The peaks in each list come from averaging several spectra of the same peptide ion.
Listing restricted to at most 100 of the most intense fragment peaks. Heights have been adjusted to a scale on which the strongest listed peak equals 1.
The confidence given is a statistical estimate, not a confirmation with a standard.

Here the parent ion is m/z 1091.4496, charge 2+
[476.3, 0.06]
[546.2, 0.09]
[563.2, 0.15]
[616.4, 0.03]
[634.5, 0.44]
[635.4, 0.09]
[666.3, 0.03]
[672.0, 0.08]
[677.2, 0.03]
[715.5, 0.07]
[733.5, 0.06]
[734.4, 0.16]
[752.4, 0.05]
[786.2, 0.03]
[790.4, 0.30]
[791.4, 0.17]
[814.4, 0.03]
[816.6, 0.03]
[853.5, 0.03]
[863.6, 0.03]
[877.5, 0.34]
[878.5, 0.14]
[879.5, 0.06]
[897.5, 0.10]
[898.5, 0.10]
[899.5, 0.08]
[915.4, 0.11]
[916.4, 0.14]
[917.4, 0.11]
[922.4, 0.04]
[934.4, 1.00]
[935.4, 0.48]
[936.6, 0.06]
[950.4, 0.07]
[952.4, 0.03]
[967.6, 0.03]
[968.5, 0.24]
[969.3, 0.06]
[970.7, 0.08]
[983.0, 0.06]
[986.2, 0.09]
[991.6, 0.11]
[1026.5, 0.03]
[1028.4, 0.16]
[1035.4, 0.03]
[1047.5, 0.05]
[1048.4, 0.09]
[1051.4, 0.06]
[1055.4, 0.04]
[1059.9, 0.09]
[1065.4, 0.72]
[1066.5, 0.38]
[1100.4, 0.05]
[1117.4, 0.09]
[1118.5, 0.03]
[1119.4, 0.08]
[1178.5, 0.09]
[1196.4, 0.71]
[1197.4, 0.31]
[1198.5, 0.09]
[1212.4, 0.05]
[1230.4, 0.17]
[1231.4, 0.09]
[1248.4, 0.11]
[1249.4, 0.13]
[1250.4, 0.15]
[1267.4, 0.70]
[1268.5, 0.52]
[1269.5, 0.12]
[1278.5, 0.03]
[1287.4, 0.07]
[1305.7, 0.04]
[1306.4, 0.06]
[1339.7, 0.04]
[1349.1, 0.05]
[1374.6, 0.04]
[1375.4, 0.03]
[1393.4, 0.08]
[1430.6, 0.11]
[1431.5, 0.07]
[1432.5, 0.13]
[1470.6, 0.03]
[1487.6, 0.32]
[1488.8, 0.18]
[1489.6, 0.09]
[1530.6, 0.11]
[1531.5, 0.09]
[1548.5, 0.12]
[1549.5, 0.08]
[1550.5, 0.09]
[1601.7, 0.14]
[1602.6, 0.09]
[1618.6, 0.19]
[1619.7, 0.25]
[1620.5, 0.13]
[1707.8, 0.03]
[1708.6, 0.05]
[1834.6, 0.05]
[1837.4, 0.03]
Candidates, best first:
1. TVM[Oxidation]SEMGYAMMGSGVASGEDR 95%
Monoisotopic mass: 2180.8847 Da
Share of listed intensity explained: 76%
Bonds covered: 15 of 20
Protein's organism: Escherichia coli
Peaks accounted for: 476.3 [y4]; 546.2 [b5-H2O or y5-NH3]; 563.2 [y5]; 634.5 [y13^2 or y6]; 677.2 [b6-H2O]; 733.5 [y7]; 734.4 [b7-H2O]; 752.4 [b7]; 790.4 [y8]; 791.4 [y8 iso1]; 877.5 [y9]; 878.5 [y9 iso1]; 897.5 [b8-H2O]; 915.4 [b8]; 916.4 [y10-H2O]; 934.4 [y10]; 935.4 [y10 iso1]; 968.5 [b9-H2O]; 986.2 [b9]; 991.6 [y19^2]; 1047.5 [y11-H2O]; 1048.4 [y11-NH3]; 1065.4 [y11]; 1066.5 [y11 iso1]; 1117.4 [b10]; 1118.5 [b10 iso1]; 1178.5 [y12-H2O]; 1196.4 [y12]; 1197.4 [y12 iso1]; 1230.4 [b11-H2O]; 1231.4 [b11-H2O iso1]; 1248.4 [b11]; 1250.4 [y13-NH3]; 1267.4 [y13]; 1268.5 [y13 iso1]; 1287.4 [b12-H2O]; 1374.6 [b13-H2O]; 1375.4 [b13-H2O iso1]; 1430.6 [y14]; 1470.6 [y15-NH3]; 1487.6 [y15]; 1530.6 [b15-H2O]; 1531.5 [b15-H2O iso1]; 1548.5 [b15]; 1549.5 [b15 iso1]; 1601.7 [b16-H2O or y16-NH3]; 1618.6 [y16]; 1619.7 [b16]; 1620.5 [b16 iso1]; 1834.6 [y18]

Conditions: Sample source (organism): Escherichia coli. The data were collected using CID fragmentation. Fragment tolerance: 0.5 m/z.